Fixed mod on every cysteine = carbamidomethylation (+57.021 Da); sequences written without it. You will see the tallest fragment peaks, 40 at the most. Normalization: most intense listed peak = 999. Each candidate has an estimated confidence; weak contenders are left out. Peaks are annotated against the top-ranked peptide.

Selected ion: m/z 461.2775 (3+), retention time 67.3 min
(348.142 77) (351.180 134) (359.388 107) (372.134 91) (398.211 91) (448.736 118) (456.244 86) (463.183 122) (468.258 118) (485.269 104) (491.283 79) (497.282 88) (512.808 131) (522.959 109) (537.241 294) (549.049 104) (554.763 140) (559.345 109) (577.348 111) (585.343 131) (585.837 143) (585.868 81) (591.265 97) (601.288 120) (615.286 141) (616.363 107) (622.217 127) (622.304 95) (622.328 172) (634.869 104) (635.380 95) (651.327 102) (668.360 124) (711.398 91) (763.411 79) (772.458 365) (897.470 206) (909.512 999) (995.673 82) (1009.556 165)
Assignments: int HGVG at 351.18 | y5 at 559.35 | y11 2+ at 585.34 | y6 at 616.36 | y12 2+ at 634.87 | y8 at 772.46 | y9 at 909.51 | b10 at 1009.56
Leading candidate: IVFIHGVGEGILK - 99%
Mods: none
Elemental formula: C66H108N16O16
Precursor error: -1.6 ppm
Matched intensity: 36%
Cleavages seen: 7 of 12
Stretches of unproven order: F3-I4, G6-V7, E9-G10, I11-K13

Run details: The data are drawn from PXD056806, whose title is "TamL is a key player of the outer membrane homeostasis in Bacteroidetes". The sample was obtained from Flavobacterium johnsoniae. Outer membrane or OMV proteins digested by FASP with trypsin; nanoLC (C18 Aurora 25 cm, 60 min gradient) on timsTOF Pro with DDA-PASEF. Sample conditions: medium: CYE medium. The proteins were cleaved with trypsin. The peptides were measured on timsTOF Pro.